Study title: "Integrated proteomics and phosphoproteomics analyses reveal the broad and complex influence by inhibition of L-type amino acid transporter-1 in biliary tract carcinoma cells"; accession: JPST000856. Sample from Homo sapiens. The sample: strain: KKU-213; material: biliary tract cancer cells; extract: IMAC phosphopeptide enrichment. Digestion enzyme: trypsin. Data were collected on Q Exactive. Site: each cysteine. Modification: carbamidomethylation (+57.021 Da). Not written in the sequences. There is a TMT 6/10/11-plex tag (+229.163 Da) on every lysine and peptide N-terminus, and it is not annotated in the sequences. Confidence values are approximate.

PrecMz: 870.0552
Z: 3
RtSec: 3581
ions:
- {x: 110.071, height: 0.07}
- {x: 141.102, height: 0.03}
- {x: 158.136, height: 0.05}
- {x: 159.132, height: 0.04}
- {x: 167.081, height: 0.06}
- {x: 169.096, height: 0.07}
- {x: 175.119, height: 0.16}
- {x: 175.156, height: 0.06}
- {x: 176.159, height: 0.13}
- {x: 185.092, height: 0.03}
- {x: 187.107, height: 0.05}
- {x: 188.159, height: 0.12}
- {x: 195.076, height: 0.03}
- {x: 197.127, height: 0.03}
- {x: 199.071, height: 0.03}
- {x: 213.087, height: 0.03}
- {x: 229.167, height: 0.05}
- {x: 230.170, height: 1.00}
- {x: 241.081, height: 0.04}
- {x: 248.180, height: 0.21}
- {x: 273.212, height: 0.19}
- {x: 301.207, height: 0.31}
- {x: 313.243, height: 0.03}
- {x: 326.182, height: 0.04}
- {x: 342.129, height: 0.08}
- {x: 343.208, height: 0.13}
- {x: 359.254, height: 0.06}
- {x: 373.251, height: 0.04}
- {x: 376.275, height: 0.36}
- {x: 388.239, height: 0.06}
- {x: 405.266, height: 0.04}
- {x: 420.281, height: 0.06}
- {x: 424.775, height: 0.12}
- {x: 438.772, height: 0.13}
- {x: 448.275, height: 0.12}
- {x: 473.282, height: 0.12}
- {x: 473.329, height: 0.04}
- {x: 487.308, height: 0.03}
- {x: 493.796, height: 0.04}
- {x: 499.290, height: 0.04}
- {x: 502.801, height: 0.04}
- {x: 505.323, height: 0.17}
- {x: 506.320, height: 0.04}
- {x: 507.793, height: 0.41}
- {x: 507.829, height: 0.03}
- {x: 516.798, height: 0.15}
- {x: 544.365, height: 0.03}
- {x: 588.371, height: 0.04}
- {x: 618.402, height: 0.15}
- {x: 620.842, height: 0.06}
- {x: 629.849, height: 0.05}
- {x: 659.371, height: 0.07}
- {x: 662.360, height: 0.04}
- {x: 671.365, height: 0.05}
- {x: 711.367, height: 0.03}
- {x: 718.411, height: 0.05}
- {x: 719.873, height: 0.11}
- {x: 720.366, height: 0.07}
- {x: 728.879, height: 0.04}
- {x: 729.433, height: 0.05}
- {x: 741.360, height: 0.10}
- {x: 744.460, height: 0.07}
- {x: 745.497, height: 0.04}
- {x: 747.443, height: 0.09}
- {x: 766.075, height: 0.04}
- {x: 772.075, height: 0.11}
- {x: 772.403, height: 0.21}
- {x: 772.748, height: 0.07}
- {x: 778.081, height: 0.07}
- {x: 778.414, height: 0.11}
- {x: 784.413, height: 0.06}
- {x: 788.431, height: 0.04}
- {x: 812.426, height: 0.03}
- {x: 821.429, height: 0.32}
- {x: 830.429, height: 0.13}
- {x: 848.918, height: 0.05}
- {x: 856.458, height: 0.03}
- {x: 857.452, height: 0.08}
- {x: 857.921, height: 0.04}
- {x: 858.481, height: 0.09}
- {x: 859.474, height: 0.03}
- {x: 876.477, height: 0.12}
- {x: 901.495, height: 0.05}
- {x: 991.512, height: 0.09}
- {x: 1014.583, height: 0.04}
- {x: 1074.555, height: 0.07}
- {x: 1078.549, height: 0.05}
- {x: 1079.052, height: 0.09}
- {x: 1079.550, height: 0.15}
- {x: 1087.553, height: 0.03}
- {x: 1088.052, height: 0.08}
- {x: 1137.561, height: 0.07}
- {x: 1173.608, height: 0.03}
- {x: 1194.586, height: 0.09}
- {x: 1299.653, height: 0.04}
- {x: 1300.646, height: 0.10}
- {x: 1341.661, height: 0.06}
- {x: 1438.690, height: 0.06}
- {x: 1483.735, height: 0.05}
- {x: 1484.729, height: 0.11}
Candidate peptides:
* ASKMS(ph)S(ph)PET(ph)DEEIEK, 98%
Modified residues: phosphorylation on S5, phosphorylation on S6 and phosphorylation on T9 | Elemental formula: C92[13C]12H176N20[15N]3O45P3S | Theoretical neutral mass: 2607.1438 Da | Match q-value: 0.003 | Protein: BRCA1-A complex subunit Abraxas 1 (ABRAXAS1, Q6UWZ7) | Taxon: Homo sapiens
Fragment assignments: 376.275 [y_1] | 618.402 [y_3] | 747.443 [y_4] | 991.512 [y_6] | 301.207 [b_1] | 388.239 [b_2] | 745.497 [b_3] | 373.251 [b_3++] | 438.772 [b_4++] | 487.308 [y_2-H2O] | 729.433 [y_4-H2O] | 858.481 [y_5-H2O] | 1074.555 [y_7-H3PO4] | 1300.646 [y_9-H3PO4] | 473.282 [b_5-H3PO4++] | 273.212 [a_1] | 230.170 [tag ion]